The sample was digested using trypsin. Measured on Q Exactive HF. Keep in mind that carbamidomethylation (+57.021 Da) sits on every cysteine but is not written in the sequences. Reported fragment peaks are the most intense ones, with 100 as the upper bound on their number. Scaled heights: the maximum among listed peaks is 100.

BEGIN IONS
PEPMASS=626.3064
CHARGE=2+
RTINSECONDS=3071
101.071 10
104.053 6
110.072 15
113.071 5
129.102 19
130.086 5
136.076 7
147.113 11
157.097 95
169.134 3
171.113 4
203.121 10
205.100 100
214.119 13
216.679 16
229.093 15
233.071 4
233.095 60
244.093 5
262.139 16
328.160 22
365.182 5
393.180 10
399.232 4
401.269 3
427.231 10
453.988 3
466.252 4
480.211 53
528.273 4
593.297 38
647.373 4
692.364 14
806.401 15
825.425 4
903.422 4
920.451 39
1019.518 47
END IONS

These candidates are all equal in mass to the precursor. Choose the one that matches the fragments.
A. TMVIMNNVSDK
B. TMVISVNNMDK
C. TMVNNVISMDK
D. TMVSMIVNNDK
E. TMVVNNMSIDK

Option C.

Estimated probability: 99%
Identified fragments:
104.053  M immonium
129.102  y1-H2O
130.086  y1-NH3
147.113  y1
205.100  a2
214.119  int(VN)
229.093  int(NN)
233.095  b2
262.139  y2
328.160  int(VNN)
393.180  y3
427.231  int(VNNV)
480.211  y4
593.297  y5
692.364  y6
806.401  y7
903.422  y8-NH3
920.451  y8
1019.518  y9